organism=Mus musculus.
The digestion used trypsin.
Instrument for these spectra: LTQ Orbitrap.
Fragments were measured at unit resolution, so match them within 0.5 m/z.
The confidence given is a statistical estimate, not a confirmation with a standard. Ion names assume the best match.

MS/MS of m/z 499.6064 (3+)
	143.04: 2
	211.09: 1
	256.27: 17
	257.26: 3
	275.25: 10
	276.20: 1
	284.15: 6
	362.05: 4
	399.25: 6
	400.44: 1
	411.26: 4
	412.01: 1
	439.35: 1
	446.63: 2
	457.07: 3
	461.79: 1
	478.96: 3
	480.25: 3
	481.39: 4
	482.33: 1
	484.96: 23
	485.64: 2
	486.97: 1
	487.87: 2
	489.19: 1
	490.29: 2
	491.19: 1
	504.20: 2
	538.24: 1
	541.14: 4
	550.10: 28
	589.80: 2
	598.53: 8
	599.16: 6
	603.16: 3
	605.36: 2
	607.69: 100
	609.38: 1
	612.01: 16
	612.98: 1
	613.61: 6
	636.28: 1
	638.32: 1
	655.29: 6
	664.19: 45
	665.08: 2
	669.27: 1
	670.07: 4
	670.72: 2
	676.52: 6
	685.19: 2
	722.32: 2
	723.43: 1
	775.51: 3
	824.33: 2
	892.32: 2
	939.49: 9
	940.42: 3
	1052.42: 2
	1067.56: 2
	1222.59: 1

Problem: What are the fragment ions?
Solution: [(256.27, "a2"), (275.25, "y2"), (284.15, "b2"), (399.25, "b3"), (400.44, "b3 isotope"), (411.26, "b6^2+"), (457.07, "y8^2+"), (550.10, "y9^2+"), (598.53, "y10-H2O^2+"), (605.36, "y5"), (607.69, "y10^2+"), (612.01, "b10^2+"), (664.19, "y11^2+"), (676.52, "y6"), (775.51, "y7")]

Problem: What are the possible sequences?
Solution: (cam)-ILDWHVANTDKK
Certainty: very likely
Runners-up: none in contention

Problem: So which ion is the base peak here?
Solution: It is y10^2+ at m/z 607.69: the last 10 residues (DWHVANTDKK), charge 2+.

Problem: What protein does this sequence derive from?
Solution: Transaldolase (Taldo1, Q93092), residues 193 to 204.

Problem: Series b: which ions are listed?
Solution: b2, b3, b6 and b10.